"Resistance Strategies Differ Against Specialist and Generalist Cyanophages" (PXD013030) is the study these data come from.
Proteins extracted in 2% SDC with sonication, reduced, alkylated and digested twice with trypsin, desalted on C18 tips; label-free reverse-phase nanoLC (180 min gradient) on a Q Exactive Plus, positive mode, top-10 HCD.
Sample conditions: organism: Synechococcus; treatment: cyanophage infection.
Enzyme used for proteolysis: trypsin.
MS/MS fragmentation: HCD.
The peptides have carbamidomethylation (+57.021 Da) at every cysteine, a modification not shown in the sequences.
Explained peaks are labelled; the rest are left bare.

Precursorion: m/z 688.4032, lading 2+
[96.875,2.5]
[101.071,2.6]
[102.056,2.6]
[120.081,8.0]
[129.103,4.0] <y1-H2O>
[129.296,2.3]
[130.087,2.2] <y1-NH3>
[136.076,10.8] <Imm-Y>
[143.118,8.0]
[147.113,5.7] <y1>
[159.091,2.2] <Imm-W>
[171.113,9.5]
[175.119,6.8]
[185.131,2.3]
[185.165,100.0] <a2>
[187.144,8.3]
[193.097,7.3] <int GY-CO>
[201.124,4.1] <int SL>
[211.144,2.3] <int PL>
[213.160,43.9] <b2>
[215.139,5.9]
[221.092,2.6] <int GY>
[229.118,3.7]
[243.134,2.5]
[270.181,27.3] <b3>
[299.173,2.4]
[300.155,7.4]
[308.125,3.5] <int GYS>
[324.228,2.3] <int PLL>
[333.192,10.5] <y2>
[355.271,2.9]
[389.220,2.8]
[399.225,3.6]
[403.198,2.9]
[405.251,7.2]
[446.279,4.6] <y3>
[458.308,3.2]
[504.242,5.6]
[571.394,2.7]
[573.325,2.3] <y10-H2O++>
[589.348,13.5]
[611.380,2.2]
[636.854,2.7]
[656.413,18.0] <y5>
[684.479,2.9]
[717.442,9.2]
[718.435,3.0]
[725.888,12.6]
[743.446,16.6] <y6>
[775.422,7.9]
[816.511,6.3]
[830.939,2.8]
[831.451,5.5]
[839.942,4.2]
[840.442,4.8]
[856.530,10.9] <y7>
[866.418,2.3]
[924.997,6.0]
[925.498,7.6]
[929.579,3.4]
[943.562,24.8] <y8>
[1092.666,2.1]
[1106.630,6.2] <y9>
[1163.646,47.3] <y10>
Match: LVGYSLSPLLWK
Posterior probability: 0.99
Molecular formula: C68H106N14O16; Calculated monoisotopic mass: 1374.7911 Da; Precursor mass error: +0.5 ppm; Bonds covered: 9 of 11; Measured neutral mass: 1374.792 Da
Probably co-isolated: VLGLEVGADDYLVKPFGLR [z=3] - y1 = 175.119, y5 = 589.348, b6 = 611.380, y6 = 717.442, y7 = 816.511